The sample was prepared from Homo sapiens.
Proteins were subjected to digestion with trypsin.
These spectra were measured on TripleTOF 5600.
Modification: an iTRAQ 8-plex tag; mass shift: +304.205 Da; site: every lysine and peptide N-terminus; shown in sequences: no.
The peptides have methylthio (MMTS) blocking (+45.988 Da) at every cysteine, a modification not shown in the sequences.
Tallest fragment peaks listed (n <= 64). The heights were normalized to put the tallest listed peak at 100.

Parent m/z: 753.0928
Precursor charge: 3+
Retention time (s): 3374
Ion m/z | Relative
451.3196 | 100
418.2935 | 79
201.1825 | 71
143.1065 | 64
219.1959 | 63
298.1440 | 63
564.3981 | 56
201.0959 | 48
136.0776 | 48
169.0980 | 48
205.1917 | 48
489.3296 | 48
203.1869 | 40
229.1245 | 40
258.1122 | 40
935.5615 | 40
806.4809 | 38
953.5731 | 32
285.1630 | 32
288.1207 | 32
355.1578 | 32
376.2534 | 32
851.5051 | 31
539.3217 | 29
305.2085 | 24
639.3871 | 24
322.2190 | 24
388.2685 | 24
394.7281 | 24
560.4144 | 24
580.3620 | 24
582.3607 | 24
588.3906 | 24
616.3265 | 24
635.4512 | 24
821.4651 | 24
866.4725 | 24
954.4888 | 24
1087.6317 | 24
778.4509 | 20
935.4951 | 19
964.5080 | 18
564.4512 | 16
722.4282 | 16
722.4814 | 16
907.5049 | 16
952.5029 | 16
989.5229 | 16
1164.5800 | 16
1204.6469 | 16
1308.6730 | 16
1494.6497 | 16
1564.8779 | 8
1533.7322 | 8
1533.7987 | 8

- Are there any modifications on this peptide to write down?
  No modifications to list.

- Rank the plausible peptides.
  1. IAVMSFPAEGVESALK: 0.99

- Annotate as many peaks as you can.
  305.21 tag ion | 355.16 int(PAEG) | 418.29 b1+ | 451.32 y1+ | 489.33 b2+ | 560.41 a3+ | 564.40 y2+ | 588.39 b3+ | 635.45 y3+ | 722.48 y4+ | 806.48 b5+ | 851.51 y5+